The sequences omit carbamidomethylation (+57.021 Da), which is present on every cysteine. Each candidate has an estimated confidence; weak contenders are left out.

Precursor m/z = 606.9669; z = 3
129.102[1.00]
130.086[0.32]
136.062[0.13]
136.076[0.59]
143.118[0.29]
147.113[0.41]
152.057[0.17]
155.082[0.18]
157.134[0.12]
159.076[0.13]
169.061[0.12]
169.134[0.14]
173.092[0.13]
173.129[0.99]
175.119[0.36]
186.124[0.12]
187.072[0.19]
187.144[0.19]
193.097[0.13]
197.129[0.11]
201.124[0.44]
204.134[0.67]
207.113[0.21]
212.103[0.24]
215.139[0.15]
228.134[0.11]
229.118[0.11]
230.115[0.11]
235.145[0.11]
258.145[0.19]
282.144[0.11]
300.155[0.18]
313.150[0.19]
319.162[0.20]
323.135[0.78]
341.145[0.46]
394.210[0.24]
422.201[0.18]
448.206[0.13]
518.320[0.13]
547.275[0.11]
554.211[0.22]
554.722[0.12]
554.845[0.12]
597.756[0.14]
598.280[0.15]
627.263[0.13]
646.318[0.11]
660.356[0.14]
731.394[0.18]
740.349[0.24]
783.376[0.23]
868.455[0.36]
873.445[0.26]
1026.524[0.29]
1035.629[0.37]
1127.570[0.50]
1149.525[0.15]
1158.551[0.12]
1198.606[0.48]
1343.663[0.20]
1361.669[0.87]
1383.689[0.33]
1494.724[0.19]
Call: EGATVYATGTHALVEDGK (0.99)
PTMs: none; Chemical formula: C78H123N21O29; Theoretical neutral mass: 1817.8796 Da; Precursor mass error: -0.4 ppm; Matched intensity: 45%; Backbone bonds with an ion: 13 of 17; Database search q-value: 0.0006; Neutral mass: 1817.879 Da
Labelled peaks: 129.102 [y1-H2O] | 130.086 [y1-NH3] | 136.076 [Imm-Y] | 147.113 [y1] | 159.076 [a2] | 169.061 [b2-H2O] | 186.124 [y2-H2O] | 187.072 [b2] | 204.134 [y2] | 230.115 [a3] | 319.162 [y3] | 341.145 [b4-H2O] | 448.206 [y4] | 547.275 [y5] | 660.356 [y6] | 731.394 [y7] | 868.455 [y8] | 1026.524 [y10] | 1127.570 [y11] | 1198.606 [y12] | 1343.663 [y13-H2O] | 1361.669 [y13]

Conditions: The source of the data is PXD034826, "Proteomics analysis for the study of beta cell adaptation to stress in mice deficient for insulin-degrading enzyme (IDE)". Biological source: Mus musculus. Sample conditions: strain: NOD; material: pancreatic islets. The protein sample was treated with trypsin for digestion. The measurements were made on timsTOF. Fragment peaks have been charge-reduced to 1+ wherever their charge could be determined.